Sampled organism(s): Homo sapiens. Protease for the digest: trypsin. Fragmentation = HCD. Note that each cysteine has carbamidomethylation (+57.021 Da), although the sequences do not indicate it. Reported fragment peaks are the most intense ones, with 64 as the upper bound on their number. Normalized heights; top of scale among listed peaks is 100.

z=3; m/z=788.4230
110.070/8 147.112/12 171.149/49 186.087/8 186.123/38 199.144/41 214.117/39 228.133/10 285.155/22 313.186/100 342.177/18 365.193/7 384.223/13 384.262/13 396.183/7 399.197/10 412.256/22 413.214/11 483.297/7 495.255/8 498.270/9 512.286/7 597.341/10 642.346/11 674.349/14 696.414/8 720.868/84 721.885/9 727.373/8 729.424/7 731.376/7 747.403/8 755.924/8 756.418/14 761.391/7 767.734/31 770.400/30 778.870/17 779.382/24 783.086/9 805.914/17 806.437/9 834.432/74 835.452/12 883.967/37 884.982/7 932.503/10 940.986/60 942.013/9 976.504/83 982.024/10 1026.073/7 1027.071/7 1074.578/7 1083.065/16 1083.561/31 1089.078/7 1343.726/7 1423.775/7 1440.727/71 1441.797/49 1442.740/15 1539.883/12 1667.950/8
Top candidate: VVNVANVGAVPSGQDNIHRFAAK (high, 99%)
Molecular formula: C103H167N33O31
Mass error: -1.4 ppm
From protein: AP-3 complex subunit beta-1 (AP3B1, O00203)
Location: 1026-1048
Protein's organism: Homo sapiens
Residues the ladder does not order: P11-A22
Matched peaks:
| m/z | ion |
|---|---|
| 110.070 | imm H |
| 147.112 | y1 |
| 171.149 | a2 |
| 186.087 | internal AN |
| 186.123 | internal VN-CO |
| 199.144 | b2 |
| 214.117 | internal VN |
| 228.133 | internal NI |
| 285.155 | internal NVA |
| 313.186 | b3 |
| 342.177 | internal ANVG |
| 365.193 | internal NIH |
| 384.223 | internal VNVA |
| 384.262 | a4 |
| 399.197 | internal NVAN |
| 412.256 | b4 |
| 483.297 | b5 |
| 597.341 | b6 |
| 720.868 | y13^2+ |
| 761.391 | y14-H2O^2+ |
| 770.400 | y14^2+ |
| 805.914 | y15^2+ |
| 834.432 | y16^2+ |
| 883.967 | y17^2+ |
| 940.986 | y18^2+ |
| 976.504 | y19^2+ |
| 1083.065 | y21^2+ |
| 1083.561 | y21^2+ isotope |
| 1440.727 | y13 |